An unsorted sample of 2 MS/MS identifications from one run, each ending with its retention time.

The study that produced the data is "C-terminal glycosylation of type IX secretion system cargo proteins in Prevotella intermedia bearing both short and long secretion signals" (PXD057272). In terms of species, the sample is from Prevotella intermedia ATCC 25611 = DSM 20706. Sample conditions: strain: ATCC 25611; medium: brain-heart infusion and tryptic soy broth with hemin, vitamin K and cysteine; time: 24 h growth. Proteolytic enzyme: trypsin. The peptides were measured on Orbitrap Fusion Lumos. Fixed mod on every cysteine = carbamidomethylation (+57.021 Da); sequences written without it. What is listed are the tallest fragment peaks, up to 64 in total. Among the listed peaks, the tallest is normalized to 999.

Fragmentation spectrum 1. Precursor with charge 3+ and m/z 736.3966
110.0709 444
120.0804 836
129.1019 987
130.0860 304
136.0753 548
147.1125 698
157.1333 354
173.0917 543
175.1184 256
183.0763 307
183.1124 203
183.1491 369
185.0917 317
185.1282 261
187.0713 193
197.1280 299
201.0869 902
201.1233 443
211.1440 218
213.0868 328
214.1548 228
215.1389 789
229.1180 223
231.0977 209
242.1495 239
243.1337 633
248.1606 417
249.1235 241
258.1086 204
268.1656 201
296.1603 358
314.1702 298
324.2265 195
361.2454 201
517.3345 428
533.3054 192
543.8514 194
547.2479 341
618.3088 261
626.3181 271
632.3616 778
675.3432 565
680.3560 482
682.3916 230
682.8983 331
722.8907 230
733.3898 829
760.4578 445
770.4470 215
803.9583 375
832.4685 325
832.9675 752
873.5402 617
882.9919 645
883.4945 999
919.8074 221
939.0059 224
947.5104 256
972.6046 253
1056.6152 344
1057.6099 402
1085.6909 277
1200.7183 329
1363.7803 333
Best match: EALETGGSVYDLVLKN(+0.98)GVLTK
Match confidence: confident, 99%
Assigned peaks:
129.1019 y1-H2O
130.0860 y1-NH3
136.0753 Imm-Y
147.1125 y1
173.0917 a2
183.0763 b2-H2O
201.0869 b2
248.1606 y2
296.1603 b3-H2O
314.1702 b3
361.2454 y3
517.3345 y5
632.3616 y6
682.3916 y12^2
682.8983 y12^2+i
760.4578 y7
803.9583 y15^2
832.4685 y16^2
873.5402 y8
882.9919 y17^2
883.4945 y17^2+i
939.0059 y18-NH3^2
947.5104 y18^2
972.6046 y9
1085.6909 y10
1200.7183 y11
1363.7803 y12
RT (min): 47.5

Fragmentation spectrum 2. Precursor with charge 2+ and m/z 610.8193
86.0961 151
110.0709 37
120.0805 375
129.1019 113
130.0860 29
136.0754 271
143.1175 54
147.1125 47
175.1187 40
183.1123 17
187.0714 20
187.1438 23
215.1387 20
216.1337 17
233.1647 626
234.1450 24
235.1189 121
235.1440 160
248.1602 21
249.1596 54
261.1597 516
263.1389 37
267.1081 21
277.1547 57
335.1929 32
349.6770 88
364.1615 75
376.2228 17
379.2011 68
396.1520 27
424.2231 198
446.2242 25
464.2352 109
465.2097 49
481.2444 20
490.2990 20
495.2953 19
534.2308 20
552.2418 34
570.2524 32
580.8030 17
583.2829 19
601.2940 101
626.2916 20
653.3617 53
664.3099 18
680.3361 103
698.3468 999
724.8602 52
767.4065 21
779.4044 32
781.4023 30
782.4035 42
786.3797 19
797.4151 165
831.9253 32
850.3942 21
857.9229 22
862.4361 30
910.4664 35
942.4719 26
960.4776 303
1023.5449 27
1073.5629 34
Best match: FLYVPHETSK
Match confidence: confident, 99%
Assigned peaks:
86.0961 Imm-L/I
110.0709 Imm-H
120.0805 Imm-F
129.1019 y1-H2O
130.0860 y1-NH3
136.0754 Imm-Y
147.1125 y1
216.1337 y2-H2O
233.1647 a2
234.1450 y2
235.1189 internal-PH
235.1440 internal-YV-CO
249.1596 internal-LY-CO
261.1597 b2
263.1389 internal-YV
267.1081 internal-HE
277.1547 internal-LY
335.1929 y3
349.6770 y6^2
364.1615 internal-PHE
376.2228 internal-LYV
379.2011 b6^2
424.2231 b3
446.2242 y4-H2O
464.2352 y4
465.2097 internal-PHET
552.2418 internal-PHETS
583.2829 y5-H2O
601.2940 y5
680.3361 y6-H2O
698.3468 y6
779.4044 y7-H2O
797.4151 y7
942.4719 y8-H2O
960.4776 y8
1073.5629 y9
RT (min): 28.0